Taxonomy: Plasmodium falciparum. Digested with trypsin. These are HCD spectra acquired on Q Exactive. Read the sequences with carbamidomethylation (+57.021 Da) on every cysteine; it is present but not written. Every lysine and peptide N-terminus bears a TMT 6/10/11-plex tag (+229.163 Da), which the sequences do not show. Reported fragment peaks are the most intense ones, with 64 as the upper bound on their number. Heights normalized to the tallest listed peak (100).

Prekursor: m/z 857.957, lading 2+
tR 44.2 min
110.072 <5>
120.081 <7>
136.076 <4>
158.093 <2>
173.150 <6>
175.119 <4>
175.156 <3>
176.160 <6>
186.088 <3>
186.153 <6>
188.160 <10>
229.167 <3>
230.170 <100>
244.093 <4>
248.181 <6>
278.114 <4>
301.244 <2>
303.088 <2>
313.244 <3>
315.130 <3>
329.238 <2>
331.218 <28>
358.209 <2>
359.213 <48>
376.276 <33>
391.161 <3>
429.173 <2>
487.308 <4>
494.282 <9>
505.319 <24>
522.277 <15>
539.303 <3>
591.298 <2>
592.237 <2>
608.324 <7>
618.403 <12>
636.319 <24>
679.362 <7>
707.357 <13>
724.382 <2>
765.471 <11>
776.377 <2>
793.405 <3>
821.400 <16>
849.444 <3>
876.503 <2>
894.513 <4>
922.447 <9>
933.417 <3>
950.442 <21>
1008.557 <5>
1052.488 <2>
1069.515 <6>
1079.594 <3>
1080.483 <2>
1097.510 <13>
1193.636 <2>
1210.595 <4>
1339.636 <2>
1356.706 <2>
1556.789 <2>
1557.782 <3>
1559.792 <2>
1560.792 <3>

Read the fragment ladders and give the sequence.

Precursor m/z 857.957 at 2+ works out to 1713.899 Da neutral mass.

y ladder (C-terminus first), start = water + proton (19.018):
y1 376.276: +357.258 = K(+229.16)
y2 505.319: +129.043 = E
y3 618.403: +113.084 = L/I
y4 765.471: +147.068 = F
y5 894.513: +129.042 = E
y6 1008.557: +114.044 = N
y7 1079.594: +71.037 = A
y8 1193.636: +114.042 = N
y9 1356.706: +163.070 = Y
The gap from the last y ion to the whole peptide (MH+) is 358.20, which corresponds to E with the terminal +229.16

The b series is read from the N-terminus and starts from a proton (1.007):
b1 359.213: +358.206 = E with the terminal +229.16
b2 522.277: +163.064 = Y
b3 636.319: +114.042 = N
b4 707.357: +71.038 = A
b5 821.400: +114.043 = N
b6 950.442: +129.042 = E
b7 1097.510: +147.068 = F
b8 1210.595: +113.085 = L/I
b9 1339.636: +129.041 = E
What is left from the last b ion to MH+ less water: 357.26 = K(+229.16)

Peptide matched to the spectrum: EYNANEFIEK, computed mass 1713.898 Da. Note that the steps do not separate L from I.

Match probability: 99%
Labelled peaks: 120.081: imm(F) | 136.076: imm(Y) | 158.093: internal NA-CO | 186.088: internal NA | 230.170: intact tag | 244.093: internal NE | 278.114: internal YN | 315.130: internal ANE | 331.218: a1 | 359.213: b1 | 376.276: y1 | 391.161: internal NEF | 429.173: internal NANE | 487.308: y2-H2O | 494.282: a2 | 505.319: y2 | 522.277: b2 | 608.324: a3 | 618.403: y3 | 636.319: b3 | 679.362: a4 | 707.357: b4 | 765.471: y4 | 793.405: a5 | 821.400: b5 | 849.444: precursor-NH3++ | 876.503: y5-H2O | 894.513: y5 | 922.447: a6 | 933.417: b6-NH3 | 950.442: b6 | 1008.557: y6 | 1069.515: a7 | 1079.594: y7 | 1080.483: b7-NH3 | 1097.510: b7 | 1193.636: y8 | 1210.595: b8 | 1339.636: b9 | 1356.706: y9